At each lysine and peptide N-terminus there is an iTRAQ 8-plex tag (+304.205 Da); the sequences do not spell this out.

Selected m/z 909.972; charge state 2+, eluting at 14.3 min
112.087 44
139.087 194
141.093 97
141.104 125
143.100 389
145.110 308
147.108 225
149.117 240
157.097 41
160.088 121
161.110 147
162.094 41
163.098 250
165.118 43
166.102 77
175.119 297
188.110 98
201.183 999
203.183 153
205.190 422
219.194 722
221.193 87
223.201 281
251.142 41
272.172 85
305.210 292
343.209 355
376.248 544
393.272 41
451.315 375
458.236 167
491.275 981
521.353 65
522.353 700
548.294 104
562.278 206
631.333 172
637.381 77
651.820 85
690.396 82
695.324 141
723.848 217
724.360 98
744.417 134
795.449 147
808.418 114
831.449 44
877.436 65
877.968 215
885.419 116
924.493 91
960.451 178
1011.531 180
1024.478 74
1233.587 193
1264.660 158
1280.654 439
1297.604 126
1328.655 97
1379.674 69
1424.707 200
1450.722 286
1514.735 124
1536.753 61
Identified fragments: 451.315 is y1, 522.353 is y2, 637.381 is y3, 795.449 is y5, 924.493 is y6, 1011.531 is y7, 1328.655 is y10, 376.248 is b1, 491.275 is b2, 548.294 is b3, 695.324 is b4, 808.418 is b5, 1024.478 is b7, 1297.604 is b10, 1264.660 is y10-CH4SO, 631.333 is b4-CH4SO, 744.417 is b5-CH4SO, 831.449 is b6-CH4SO, 877.436 is b6-H2O, 1233.587 is b10-CH4SO, 877.968 is precursor-CH4SO²⁺, 305.210 is cleaved tag
Rank 1: ADGM(ox)ISEASDAK, probability 0.99
Mods: oxidation on M4 | Bond coverage: 10 of 11

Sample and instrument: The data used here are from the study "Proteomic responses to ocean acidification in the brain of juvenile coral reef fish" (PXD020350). Sample organism: Acanthochromis polyacanthus. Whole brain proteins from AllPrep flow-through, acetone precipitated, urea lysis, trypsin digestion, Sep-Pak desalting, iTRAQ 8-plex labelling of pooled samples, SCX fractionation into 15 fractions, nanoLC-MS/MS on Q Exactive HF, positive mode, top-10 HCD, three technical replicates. Experimental condition: material: whole brain; time: juvenile, 5 weeks old; extract: protein, tryptic peptides, SCX fractionated; mixed channels: control and elevated CO2 (short-term, long-term, inter-generational) for sensitive and tolerant parental phenotypes. The protein sample was treated with trypsin for digestion. The instrument was Q Exactive HF.